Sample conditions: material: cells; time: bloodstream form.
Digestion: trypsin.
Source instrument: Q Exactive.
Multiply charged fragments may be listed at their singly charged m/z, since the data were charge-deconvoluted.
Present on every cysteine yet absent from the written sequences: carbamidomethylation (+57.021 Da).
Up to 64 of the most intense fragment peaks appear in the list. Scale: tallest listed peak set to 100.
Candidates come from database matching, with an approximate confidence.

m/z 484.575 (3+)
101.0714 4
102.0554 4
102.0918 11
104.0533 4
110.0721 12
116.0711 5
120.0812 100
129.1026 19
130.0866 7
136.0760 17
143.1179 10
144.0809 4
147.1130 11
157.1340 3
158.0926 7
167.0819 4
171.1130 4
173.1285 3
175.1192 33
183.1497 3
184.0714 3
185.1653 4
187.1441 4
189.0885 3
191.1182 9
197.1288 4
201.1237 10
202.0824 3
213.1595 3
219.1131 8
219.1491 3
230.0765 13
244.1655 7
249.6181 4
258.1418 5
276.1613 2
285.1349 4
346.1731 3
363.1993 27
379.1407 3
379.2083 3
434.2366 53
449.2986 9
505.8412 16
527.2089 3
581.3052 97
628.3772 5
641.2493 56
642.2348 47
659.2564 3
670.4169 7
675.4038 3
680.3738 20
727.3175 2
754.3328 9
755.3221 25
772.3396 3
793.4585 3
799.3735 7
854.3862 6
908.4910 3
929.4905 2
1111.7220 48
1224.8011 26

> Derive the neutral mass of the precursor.
Neutral mass: 1450.703 Da; formula: (m/z − 1.00728) × 3.

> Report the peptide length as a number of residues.
Peptide length = 12 residues.

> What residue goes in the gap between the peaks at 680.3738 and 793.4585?
That is a gap of 113.0847, so it matches leucine or isoleucine (L/I) (residue mass 113.0841).

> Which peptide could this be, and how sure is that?
QMFHDLVFASTR
Match confidence: 0.99
Alternative assignments: -

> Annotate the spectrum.
175.1192 y_1+
363.1993 y_3+
434.2366 y_4+
581.3052 y_5+
680.3738 y_6+
793.4585 y_7+
908.4910 y_8+
659.2564 b_5+
772.3396 b_6+
158.0926 y_1-NH3+
346.1731 y_3-NH3+
527.2089 b_4-NH3+
641.2493 b_5-H2O+
642.2348 b_5-NH3+
754.3328 b_6-H2O+
755.3221 b_6-NH3+
854.3862 b_7-NH3+
101.0714 a_1+
185.1653 int. LV-CO
189.0885 int. ST
191.1182 int. FA-CO
213.1595 int. LV
219.1131 int. FA
285.1349 int. FH
104.0533 immonium M
110.0721 immonium H
120.0812 immonium F

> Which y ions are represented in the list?
y1, y3, y4, y5, y6, y7 and y8.

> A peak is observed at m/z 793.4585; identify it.
m/z 793.4585 is y_7+: the last 7 residues (LVFASTR), charge 1+.